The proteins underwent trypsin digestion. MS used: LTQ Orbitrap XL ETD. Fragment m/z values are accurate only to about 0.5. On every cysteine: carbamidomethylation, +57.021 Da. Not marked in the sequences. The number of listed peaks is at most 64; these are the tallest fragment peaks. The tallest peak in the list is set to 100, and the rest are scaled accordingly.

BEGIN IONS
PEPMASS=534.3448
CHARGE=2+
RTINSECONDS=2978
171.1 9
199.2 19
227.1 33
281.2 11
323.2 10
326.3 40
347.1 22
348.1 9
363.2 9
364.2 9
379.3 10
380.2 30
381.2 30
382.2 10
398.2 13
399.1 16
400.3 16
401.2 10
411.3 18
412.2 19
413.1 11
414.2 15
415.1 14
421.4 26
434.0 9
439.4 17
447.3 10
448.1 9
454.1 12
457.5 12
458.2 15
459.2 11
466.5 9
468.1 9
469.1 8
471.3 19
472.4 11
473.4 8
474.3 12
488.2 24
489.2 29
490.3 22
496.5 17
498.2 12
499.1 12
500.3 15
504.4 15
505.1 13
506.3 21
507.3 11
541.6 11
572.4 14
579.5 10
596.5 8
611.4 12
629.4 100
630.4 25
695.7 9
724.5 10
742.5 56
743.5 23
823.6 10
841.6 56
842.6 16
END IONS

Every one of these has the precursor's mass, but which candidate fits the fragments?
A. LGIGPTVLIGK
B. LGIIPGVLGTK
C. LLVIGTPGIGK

It is C, LLVIGTPGIGK.

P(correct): 0.99
Peak identities: 199.2 a2, 227.1 b2, 326.3 b3, 421.4 b4-18 or y9(2+), 439.4 b4, 471.3 y5, 496.5 b5, 572.4 y6, 579.5 b6-18, 611.4 y7-18, 629.4 y7, 630.4 y7 13C, 724.5 y8-18, 742.5 y8, 743.5 y8 13C, 823.6 y9-18, 841.6 y9, 842.6 y9 13C